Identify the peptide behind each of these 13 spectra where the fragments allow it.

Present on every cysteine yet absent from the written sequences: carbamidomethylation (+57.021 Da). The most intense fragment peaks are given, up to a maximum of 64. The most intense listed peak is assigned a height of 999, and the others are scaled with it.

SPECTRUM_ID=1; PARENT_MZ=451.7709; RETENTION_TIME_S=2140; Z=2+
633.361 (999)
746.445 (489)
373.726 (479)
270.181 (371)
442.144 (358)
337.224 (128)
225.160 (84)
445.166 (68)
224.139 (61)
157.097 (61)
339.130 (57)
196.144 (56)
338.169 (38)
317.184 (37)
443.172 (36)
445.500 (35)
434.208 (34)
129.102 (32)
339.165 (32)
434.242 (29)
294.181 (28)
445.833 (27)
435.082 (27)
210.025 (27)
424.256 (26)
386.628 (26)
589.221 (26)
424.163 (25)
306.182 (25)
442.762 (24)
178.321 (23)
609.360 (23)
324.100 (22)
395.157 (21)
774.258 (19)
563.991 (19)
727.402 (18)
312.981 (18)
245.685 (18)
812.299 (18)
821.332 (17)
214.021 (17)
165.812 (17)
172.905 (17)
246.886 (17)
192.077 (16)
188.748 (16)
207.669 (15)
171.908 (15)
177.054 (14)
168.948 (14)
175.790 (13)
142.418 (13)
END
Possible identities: unassigned

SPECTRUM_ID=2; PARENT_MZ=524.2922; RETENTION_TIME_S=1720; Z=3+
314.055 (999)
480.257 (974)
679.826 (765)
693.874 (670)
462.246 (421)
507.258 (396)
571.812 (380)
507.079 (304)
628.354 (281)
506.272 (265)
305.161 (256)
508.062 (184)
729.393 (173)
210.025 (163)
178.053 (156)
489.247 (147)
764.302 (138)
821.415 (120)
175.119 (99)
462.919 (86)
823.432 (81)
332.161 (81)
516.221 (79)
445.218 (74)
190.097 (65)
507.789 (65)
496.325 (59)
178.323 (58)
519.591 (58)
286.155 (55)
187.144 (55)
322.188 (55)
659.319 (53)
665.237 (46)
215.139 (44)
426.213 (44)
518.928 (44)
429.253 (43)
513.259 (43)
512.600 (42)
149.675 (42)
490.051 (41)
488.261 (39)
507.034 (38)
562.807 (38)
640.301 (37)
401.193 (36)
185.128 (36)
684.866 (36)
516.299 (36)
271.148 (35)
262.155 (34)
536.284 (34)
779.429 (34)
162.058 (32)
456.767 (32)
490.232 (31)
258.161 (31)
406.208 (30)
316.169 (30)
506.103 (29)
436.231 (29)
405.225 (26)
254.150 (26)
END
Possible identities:
1) IAMIETLNN[+0.9840]GKPIR, 45%
2) IAMIETLN[+0.9840]NGKPIR, 10%
The site of the modification is ambiguous.
Marked peaks under the best match: 175.119 y1, 185.128 b2, 316.169 b3, 429.253 b4, 456.767 y8++, 462.919 y12+++, 496.325 y4-NH3, 562.807 y10-H2O++, 571.812 y10++, 628.354 y11++, 684.866 y12-H2O++, 693.874 y12++, 729.393 y13++

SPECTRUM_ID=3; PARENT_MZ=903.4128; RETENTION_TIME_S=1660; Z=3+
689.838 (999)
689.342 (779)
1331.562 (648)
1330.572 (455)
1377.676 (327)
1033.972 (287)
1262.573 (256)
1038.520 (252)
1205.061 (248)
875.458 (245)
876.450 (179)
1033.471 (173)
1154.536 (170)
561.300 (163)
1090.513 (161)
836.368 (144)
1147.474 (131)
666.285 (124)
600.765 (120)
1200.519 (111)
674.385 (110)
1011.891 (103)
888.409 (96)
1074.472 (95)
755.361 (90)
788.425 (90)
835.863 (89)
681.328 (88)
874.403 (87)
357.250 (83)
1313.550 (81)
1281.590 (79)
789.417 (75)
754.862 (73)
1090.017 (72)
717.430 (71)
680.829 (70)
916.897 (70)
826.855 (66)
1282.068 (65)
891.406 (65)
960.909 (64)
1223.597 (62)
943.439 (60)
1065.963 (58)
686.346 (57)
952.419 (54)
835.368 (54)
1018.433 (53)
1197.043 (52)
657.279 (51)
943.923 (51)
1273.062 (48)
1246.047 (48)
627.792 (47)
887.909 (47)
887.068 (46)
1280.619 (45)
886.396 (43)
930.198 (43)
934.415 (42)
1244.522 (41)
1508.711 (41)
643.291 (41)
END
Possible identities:
1) SPN[+0.9840]TEIYQHEMPGGQYSNLSQQAK, 98%
Molecular formula: C115H174N32O42S
Precursor error: -0.7 ppm
Cleavages seen: 17 of 23
From protein: Pyruvate carboxylase (pycA, A0A0H3JRU9)
Marked peaks: 561.300 y5, 600.765 b10++, 643.291 b6, 657.279 b11-H2O++, 666.285 b11++, 674.385 y6, 680.829 y13-NH3++, 681.328 y13-NH3++ M+1, 689.342 y13++, 689.838 y13++ M+1, 754.862 y14++, 755.361 y14++ M+1, 788.425 y7, 826.855 b15-H2O++, 835.863 b15++, 836.368 b15++ M+1, 874.403 y23+++, 875.458 y8, 887.909 y16++, 888.409 y16++ M+1, 934.415 b8, 960.909 b17++, 1033.471 y18++, 1033.972 y18++ M+1, 1038.520 y9, 1065.963 b19-NH3++, 1074.472 b19++, 1090.017 y19++, 1090.513 y19++ M+1, 1154.536 y20++, 1200.519 b10, 1205.061 y21++, 1223.597 y11, 1246.047 b22++, 1262.573 y22++, 1273.062 b23-NH3++, 1280.619 y12, 1313.550 b11-H2O, 1331.562 b11, 1377.676 y13, 1508.711 y14

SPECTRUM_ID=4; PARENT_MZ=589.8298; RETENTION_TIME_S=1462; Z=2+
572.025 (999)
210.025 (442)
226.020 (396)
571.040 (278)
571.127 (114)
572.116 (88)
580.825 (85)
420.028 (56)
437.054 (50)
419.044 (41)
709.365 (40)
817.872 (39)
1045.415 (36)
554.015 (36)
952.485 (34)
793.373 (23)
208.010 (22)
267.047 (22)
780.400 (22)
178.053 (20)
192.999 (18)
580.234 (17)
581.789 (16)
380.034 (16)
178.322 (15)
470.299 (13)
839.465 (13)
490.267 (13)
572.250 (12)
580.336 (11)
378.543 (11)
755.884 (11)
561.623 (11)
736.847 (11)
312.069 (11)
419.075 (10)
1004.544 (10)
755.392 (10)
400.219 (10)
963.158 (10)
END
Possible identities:
1) ILTAAGYNVTR, 50%
Marked peaks: 470.299 b5, 580.825 precursor-H2O++, 709.365 y6, 780.400 y7, 952.485 y9, 1004.544 b10

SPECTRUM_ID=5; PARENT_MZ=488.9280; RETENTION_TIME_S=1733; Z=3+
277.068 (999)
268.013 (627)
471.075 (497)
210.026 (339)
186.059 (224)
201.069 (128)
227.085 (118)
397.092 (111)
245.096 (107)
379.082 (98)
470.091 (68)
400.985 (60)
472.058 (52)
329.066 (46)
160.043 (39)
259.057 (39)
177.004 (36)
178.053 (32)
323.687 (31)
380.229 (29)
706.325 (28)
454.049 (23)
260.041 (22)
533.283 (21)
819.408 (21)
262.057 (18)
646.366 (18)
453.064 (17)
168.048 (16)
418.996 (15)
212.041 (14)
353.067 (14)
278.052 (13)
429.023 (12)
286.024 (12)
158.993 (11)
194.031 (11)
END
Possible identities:
1) HGPQILIDTDDLK, 50%
Marked peaks: 323.687 b6++, 380.229 b7++, 533.283 b5, 646.366 b6, 706.325 y6, 819.408 y7

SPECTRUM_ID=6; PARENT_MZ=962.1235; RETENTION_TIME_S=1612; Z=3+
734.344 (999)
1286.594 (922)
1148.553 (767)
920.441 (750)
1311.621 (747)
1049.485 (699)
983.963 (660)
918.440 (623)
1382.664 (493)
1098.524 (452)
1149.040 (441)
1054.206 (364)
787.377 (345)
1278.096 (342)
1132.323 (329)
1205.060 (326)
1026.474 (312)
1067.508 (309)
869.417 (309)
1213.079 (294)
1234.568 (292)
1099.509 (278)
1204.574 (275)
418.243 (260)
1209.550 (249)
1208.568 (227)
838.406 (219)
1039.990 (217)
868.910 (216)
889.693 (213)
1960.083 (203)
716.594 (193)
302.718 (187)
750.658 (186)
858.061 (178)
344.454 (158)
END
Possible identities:
1) AGAIM[+15.9949]QTTQGAYGHVAYVESVNSN[+0.9840]GSVR, 85%
2) AGAIM[+15.9949]QTTQGAYGHVAYVESVN[+0.9840]SNGSVR, 15%
The site of the modification is ambiguous.
Molecular formula: C121H190N36O44S
Precursor error: +1.0 ppm
Cleavages seen: 14 of 27
From protein: Staphylococcal secretory antigen ssaA2 (ssaA2, Q99RX4)
Marked peaks under the best match: 418.243 y4, 734.344 y7, 787.377 b16++, 838.406 y16++, 868.910 b17++, 869.417 b17++ M+1, 918.440 b9, 920.441 y9, 983.963 y19++, 1026.474 b20++, 1049.485 y10, 1067.508 b21-NH3++, 1098.524 y21++, 1148.553 y11, 1149.040 y22++, 1204.574 y23-NH3++, 1209.550 b12, 1213.079 y23++, 1278.096 y24-NH3++, 1286.594 y24++, 1311.621 y12, 1382.664 y13

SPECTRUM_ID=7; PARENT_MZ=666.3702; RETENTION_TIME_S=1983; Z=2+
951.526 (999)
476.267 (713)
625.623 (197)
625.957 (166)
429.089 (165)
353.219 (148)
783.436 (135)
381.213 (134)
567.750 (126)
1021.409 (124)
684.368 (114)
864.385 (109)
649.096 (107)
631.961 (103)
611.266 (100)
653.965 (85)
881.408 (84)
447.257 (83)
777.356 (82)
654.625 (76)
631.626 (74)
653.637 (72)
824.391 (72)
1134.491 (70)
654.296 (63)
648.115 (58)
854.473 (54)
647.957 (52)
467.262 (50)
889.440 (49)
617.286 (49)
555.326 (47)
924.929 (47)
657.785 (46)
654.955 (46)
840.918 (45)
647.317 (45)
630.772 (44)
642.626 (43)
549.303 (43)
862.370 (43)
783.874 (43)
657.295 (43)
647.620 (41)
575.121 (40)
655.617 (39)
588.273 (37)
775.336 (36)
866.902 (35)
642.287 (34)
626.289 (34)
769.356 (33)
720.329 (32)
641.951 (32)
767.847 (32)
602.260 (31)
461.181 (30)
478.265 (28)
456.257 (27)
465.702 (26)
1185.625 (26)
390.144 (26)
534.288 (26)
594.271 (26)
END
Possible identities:
1) IN[-17.0265]GIPAVEVHATK, 70%
Marked peaks: 353.219 a4, 381.213 b4, 456.257 y4, 467.262 y9-H2O++, 476.267 y9++, 478.265 b5, 549.303 b6, 555.326 y5, 684.368 y6, 783.436 y7, 854.473 y8, 951.526 y9, 1185.625 b12

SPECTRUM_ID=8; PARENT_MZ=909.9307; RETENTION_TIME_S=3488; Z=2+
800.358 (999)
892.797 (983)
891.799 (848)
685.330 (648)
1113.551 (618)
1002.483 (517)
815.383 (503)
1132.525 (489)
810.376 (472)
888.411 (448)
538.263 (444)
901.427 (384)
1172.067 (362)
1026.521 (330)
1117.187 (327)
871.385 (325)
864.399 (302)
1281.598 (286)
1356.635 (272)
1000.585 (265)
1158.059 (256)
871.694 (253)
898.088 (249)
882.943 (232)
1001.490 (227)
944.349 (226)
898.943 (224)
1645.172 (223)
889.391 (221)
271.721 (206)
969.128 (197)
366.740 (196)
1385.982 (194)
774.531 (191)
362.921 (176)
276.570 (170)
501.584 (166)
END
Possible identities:
1) SIFDNESIIDFFESR, 90%
Molecular formula: C82H119N19O28
Precursor error: -0.2 ppm
Cleavages seen: 6 of 14
Marked peaks: 538.263 y4, 685.330 y5, 800.358 y6, 888.411 b8-H2O, 889.391 b8-NH3, 901.427 precursor-NH3++, 1001.490 b9-H2O, 1002.483 b9-NH3, 1026.521 y8, 1113.551 y9, 1281.598 b11, 1356.635 y11

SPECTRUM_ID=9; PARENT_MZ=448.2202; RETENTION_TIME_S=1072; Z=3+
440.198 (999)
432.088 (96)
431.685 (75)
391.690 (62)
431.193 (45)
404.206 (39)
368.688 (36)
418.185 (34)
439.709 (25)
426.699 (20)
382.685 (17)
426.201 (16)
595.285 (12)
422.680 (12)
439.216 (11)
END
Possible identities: none found

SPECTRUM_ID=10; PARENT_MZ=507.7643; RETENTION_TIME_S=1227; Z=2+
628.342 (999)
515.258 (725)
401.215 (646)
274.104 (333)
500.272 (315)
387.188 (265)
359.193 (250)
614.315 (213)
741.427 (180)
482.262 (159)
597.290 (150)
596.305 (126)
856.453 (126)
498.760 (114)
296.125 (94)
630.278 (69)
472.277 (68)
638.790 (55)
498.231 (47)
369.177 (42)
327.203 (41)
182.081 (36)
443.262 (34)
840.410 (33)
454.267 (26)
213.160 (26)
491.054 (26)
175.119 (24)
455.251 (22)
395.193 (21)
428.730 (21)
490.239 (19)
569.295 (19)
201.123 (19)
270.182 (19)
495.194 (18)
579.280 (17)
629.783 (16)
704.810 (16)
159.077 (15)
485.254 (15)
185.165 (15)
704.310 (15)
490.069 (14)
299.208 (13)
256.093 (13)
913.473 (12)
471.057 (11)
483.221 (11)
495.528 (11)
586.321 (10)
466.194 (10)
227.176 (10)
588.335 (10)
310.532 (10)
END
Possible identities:
1) TGDILNPER, 99%
Molecular formula: C42H71N13O16
Precursor error: -0.1 ppm
Cleavages seen: 7 of 8
From protein: Pyruvate carboxylase (pycA, A0A0H3JRU9)
Marked peaks: 159.077 b2, 175.119 y1, 227.176 IL internal, 256.093 b3-H2O, 274.104 b3, 359.193 a4, 369.177 b4-H2O, 387.188 b4, 401.215 y3, 428.730 y7++, 472.277 a5, 482.262 b5-H2O, 498.231 y4-NH3, 498.760 precursor-H2O++, 500.272 b5, 515.258 y4, 586.321 a6, 596.305 b6-H2O, 597.290 b6-NH3, 614.315 b6, 628.342 y5, 741.427 y6, 840.410 b8, 856.453 y7, 913.473 y8

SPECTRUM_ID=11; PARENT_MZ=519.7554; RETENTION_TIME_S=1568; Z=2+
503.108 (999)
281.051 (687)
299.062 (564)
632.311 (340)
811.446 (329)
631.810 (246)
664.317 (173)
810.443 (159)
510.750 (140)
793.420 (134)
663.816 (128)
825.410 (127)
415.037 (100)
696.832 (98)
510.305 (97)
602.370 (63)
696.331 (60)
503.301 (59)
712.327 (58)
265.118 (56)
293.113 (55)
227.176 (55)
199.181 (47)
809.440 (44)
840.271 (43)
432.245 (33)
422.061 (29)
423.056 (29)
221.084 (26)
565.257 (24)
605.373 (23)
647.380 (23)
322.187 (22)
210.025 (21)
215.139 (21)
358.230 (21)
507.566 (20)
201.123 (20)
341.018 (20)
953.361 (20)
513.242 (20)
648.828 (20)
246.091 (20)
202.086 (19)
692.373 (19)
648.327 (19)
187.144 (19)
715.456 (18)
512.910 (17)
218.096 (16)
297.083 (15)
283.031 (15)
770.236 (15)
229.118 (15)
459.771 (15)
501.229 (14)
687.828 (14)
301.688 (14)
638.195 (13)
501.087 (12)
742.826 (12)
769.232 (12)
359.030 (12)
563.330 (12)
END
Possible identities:
1) NMTEQIFR, 50%
Marked peaks: 218.096 a2, 246.091 b2, 322.187 y2, 510.750 precursor-H2O++, 563.330 y4, 692.373 y5, 793.420 y6

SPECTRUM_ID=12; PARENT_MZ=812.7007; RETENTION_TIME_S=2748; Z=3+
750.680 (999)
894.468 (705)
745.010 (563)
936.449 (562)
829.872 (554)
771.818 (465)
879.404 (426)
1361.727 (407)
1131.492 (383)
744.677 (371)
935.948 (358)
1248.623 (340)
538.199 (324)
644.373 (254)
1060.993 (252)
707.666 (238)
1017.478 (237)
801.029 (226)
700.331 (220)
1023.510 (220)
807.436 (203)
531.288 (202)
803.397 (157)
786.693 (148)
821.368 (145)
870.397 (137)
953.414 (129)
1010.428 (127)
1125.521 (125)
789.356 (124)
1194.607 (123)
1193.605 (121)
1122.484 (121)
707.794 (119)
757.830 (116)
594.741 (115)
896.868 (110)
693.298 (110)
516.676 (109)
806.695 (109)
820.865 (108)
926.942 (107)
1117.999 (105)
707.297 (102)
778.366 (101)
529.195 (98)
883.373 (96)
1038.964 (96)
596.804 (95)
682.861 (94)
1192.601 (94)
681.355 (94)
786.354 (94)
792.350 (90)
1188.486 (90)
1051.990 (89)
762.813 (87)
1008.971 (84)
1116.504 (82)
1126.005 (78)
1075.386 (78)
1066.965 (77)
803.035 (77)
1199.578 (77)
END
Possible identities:
1) ADESYLVGSDLGPAESYLNIER and a calcium ion in place of two protons (+37.947 Da), position not fixed by the fragments, 90%
From protein: Pyruvate carboxylase (pycA, A0A0H3JRU9)
Marked peaks: 531.288 y4, 644.373 y5, 681.355 y12++, 707.666 y19+++, 750.680 y20+++, 778.366 b7, 792.350 y14-H2O++, 806.695 precursor-H2O+++, 807.436 y6, 820.865 y15-H2O++, 821.368 y15-NH3++, 829.872 y15++, 870.397 y16-H2O++, 879.404 y16++, 894.468 y7, 926.942 y17-H2O++, 935.948 y17++, 936.449 y17++ M+1, 1008.971 y18-NH3++, 1017.478 y18++, 1023.510 y8, 1051.990 y19-H2O++, 1060.993 y19++, 1075.386 b10, 1116.504 y20-H2O++, 1125.521 y20++, 1188.486 b11, 1248.623 y11

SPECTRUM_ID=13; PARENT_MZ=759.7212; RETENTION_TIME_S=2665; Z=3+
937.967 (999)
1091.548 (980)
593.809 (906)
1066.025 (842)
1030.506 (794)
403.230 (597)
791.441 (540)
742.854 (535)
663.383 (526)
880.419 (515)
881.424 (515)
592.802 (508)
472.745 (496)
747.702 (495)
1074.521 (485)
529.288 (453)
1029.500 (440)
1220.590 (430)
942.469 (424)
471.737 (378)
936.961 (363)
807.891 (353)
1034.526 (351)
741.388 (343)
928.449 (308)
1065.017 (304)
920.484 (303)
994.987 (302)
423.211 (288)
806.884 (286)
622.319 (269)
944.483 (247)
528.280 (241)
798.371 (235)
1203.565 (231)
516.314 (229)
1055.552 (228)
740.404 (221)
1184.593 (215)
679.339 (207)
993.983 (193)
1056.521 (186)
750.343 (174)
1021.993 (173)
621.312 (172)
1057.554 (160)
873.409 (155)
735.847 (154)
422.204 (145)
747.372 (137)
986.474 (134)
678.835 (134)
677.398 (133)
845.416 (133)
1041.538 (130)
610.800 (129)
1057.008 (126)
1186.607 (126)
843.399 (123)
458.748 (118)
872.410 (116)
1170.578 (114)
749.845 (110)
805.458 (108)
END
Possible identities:
1) LEERHIPSEYTERLM[+15.9949]EVK isolated at M+2, 45%
Marked peaks: 423.211 ERH internal, 472.745 b8-H2O++, 528.280 b4, 529.288 b4 M+1, 592.802 y9++, 742.854 b12++, 791.441 y6, 920.484 y7, 944.483 b8-H2O, 1065.017 b17++, 1074.521 b9-NH3, 1091.548 b9, 1184.593 y9

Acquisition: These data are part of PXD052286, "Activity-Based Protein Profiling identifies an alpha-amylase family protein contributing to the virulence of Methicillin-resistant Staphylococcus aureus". The origin of the sample is Staphylococcus aureus. Sample conditions: strain: USA300 JE2; material: cells; medium: tryptic soy agar with 100 mM MgCl2; time: 24 h growth; extract: streptavidin enrichment of probe-labelled proteins. The protease used was trypsin. The fragmentation method was CID, and the measurements were made on LTQ Orbitrap.